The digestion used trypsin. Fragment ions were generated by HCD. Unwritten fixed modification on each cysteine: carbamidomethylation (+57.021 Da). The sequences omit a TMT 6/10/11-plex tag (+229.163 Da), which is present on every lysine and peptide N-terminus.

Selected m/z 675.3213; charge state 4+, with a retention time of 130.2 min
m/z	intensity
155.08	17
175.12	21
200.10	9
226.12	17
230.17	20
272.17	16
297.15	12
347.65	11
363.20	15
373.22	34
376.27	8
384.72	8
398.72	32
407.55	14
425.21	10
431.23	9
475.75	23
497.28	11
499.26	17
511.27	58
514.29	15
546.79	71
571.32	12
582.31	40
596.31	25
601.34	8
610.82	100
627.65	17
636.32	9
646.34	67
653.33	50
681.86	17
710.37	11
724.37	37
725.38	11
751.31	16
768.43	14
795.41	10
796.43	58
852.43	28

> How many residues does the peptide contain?
30 residues in total.

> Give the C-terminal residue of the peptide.
Arginine, written R.

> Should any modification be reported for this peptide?
Yes. Mods: phosphorylation on S27.

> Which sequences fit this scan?
FHGPGAPGAAAGAAGSGGGAGAAGPGS(ph)PTR, probability 98%

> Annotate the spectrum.
int(GP) = 155.08, y1+ = 175.12, int(GAA) = 200.10, int(PGA) = 226.12, whole tag = 230.17, int(APGA) = 297.15, y6++ = 347.65, b5++ = 363.20, y3+ = 373.22, b6++ = 398.72, int(PGAAAG) = 425.21, b8++ = 475.75, y5-H3PO4+ = 499.26, b9++ = 511.27, b2+ = 514.29, b10++ = 546.79, b3+ = 571.32, b11++ = 582.31, y6-H3PO4+ = 596.31, b12++ = 610.82, b13++ = 646.34, y7-H3PO4+ = 653.33, b14++ = 681.86, b15++ = 710.37, y8-H3PO4+ = 724.37, b5+ = 725.38, y7+ = 751.31, a6+ = 768.43, y9-H3PO4+ = 795.41, b6+ = 796.43, y10-H3PO4+ = 852.43

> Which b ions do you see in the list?
b2, b3, b5, b6, b8, b9, b10, b11, b12, b13, b14 and b15.

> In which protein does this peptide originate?
Uncharacterized protein (CHLRE_03g156700v5, A0A2K3DW27), residues 1342 to 1371.

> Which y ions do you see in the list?
y1, y3, y6 and y7.